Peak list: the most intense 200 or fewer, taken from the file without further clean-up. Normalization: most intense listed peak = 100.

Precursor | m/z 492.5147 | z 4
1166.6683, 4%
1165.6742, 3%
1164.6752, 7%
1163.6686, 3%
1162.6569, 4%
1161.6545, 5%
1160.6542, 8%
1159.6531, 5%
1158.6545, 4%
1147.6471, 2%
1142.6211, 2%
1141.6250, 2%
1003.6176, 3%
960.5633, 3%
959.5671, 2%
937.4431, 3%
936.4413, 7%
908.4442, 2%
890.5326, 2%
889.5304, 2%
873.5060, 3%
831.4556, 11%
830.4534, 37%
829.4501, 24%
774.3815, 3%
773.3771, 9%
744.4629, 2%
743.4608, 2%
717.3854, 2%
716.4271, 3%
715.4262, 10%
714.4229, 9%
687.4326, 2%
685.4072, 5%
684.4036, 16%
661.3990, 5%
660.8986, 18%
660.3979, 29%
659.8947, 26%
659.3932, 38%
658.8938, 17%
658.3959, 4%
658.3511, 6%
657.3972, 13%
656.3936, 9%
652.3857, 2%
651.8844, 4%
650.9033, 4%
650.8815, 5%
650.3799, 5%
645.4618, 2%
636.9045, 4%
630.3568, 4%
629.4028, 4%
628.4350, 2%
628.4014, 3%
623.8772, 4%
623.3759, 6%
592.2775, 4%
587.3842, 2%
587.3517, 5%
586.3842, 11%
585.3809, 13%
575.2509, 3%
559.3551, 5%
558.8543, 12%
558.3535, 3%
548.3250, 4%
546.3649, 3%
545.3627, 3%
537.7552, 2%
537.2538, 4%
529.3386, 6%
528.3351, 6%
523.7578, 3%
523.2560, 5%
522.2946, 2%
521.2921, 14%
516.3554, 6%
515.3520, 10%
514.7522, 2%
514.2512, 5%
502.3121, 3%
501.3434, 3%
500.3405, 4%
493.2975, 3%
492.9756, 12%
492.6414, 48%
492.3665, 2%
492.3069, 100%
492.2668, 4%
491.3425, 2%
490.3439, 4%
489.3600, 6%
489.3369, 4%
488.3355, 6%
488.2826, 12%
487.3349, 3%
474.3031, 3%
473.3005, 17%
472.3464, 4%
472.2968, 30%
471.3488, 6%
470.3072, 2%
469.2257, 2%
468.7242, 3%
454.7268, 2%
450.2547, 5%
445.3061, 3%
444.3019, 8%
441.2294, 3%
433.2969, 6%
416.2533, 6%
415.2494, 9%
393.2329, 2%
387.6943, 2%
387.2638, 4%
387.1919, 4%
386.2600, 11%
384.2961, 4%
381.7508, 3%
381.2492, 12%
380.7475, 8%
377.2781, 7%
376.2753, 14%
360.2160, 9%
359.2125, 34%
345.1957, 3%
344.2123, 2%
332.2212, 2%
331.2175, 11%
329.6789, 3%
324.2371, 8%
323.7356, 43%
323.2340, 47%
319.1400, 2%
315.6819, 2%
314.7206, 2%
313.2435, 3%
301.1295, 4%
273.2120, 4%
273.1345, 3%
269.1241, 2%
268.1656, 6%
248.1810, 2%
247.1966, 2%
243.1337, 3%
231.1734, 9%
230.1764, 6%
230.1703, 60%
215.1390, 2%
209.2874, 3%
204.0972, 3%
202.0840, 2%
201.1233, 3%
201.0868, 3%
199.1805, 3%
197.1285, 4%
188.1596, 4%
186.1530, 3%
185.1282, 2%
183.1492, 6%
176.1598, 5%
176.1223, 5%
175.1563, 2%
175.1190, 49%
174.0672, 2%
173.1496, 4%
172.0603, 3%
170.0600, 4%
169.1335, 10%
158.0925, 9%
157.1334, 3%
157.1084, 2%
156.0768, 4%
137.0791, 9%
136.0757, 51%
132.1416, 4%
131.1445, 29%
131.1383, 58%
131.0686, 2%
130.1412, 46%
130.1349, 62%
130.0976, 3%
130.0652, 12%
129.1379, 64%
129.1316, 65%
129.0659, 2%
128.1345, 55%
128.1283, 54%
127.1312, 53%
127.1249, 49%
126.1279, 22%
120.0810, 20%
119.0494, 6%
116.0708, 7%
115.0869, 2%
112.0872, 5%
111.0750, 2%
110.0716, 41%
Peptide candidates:
  [+229.1629]-YGAHN[+0.9840]YHPLPVALER | 0.99
PTMs: a TMT 6/10/11-plex tag on the N-terminus and deamidation on N5; Chemical formula: C88[13C]4H136N23[15N]O24; Precursor mass error: +1.7 ppm; Matched intensity: 45%; Bond coverage: 11 of 14; Source protein: Ornithine aminotransferase, mitochondrial (OAT, P04181); Residues: 50-64; Precursor neutral mass: 1966.030 Da; Stretches of unproven order: P8-L9, A12-E14
Explained peaks:
129.13: reporter ion
129.14: reporter ion
130.13: reporter ion
230.17: cleaved tag
131.14: reporter ion
128.13: reporter ion
128.13: reporter ion
127.13: reporter ion
136.08: imm(Y)
175.12: y1
127.12: reporter ion
130.14: reporter ion
110.07: imm(H)
131.14: reporter ion
126.13: reporter ion
684.40: y6
521.29: b3
488.28: y4
381.25: int LPVA
137.08: imm(Y) isotope
158.09: y1-NH3
231.17: cleaved tag isotope
773.38: b5
936.44: b6
658.35: b4
268.17: int PVA
176.12: y1 isotope
112.09: imm(R-NH3)
685.41: y6 isotope
587.35: y5
450.25: b2
387.19: b5^2
537.25: b7^2
630.36: a4
132.14: reporter ion isotope
329.68: b4^2
468.72: b6^2
774.38: b5 isotope
937.44: b6 isotope
522.29: b3 isotope
537.76: b7^2 isotope
387.69: b5^2 isotope
908.44: a6
157.11: y1-H2O
469.23: b6^2 isotope
111.08: imm(H) isotope
393.23: b1

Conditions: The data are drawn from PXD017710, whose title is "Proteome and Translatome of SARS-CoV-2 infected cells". Derived from Homo sapiens. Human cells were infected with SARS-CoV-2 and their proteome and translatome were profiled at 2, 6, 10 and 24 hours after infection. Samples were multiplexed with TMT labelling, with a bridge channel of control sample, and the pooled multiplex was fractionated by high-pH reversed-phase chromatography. Sample details: run type: fraction series; material: cells; fraction: 3. Peptides were produced with trypsin as the protease. Instrument used: Q Exactive HF. Fragmentation used: HCD.